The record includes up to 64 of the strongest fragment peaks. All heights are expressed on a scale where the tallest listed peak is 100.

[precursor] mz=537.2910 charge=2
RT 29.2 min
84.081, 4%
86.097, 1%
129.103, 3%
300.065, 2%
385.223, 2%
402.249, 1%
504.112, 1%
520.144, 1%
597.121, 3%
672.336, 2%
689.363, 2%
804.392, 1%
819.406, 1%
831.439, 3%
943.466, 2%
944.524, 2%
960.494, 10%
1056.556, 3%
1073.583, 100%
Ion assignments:
* 86.097 = immonium L/I
* 385.223 = b3
* 402.249 = y3
* 672.336 = b6
* 689.363 = y6
* 804.392 = y7
* 1073.583 = p
Peptide call: RLDASENRL
Assignment confidence: 0.90
Precursor error: +4.6 ppm; Bond coverage: 3 of 8; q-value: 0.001; Order not shown by the fragments: R1-L2, A4-E6, N7-L9

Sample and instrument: This sample is of Homo sapiens origin. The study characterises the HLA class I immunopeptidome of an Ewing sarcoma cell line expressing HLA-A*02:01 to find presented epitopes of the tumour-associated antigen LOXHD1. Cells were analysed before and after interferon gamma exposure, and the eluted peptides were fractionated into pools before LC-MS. Was there a digestion step? No, the peptides were measured without protease treatment. Spectra from Orbitrap Fusion.